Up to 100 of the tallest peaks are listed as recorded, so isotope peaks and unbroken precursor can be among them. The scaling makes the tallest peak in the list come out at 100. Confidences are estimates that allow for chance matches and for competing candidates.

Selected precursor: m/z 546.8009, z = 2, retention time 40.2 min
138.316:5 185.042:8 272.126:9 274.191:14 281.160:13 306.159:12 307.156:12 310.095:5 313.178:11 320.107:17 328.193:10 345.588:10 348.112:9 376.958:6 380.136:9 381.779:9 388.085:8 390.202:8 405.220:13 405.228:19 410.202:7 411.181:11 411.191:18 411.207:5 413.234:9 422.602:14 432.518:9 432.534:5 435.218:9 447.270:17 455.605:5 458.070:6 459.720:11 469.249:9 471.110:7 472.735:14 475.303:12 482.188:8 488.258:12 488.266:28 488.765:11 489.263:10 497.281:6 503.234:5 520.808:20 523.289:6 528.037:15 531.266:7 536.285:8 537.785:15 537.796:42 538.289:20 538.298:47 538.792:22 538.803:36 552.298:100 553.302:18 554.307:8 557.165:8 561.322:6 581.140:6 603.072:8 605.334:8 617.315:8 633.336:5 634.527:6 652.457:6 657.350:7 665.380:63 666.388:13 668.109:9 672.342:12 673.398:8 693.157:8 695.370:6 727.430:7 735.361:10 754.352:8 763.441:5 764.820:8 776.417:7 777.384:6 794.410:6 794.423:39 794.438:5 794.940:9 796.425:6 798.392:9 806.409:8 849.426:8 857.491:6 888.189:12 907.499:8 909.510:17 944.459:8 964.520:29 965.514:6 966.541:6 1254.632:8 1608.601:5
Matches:
1. QGLELFMRV (99%)
Mods: none; Elemental formula: C49H81N13O13S; Monoisotopic mass: 1091.5798 Da; Intensity explained: 45%; Bonds covered: 8 of 8; Protein match: Protein zyg-11 homolog B (Zyg11b, Q3UFS0); Neutral mass: 1091.587 Da
Peak assignments:
ion	m/z
y2 +RV	274.191
y3 +M	405.228
y4 +F	552.298
y5 +L	665.380
y6 +E	794.423
y7 +L	907.499
y8 +G	964.520
b8++	488.258
y6-H2O	776.417
y6-NH3	777.384
b3-H2O	281.160
b4-H2O	410.202
b4-NH3	411.191
b5-H2O	523.289
parent-H2O++	537.796
parent-NH3++	538.289
int. ELF	390.202
int. FMR	435.218
parent-H2O++ isotope	538.298
parent-NH3++ isotope	538.792
parent-H2O++ 2nd isotope	538.803
y4 isotope	553.302
y4 2nd isotope	554.307
y5 isotope	666.388

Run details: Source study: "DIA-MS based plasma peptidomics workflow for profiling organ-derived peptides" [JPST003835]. The biological material was derived from Mus musculus. The peptides were not produced by a protease digestion step. Measured on timsTOF HT.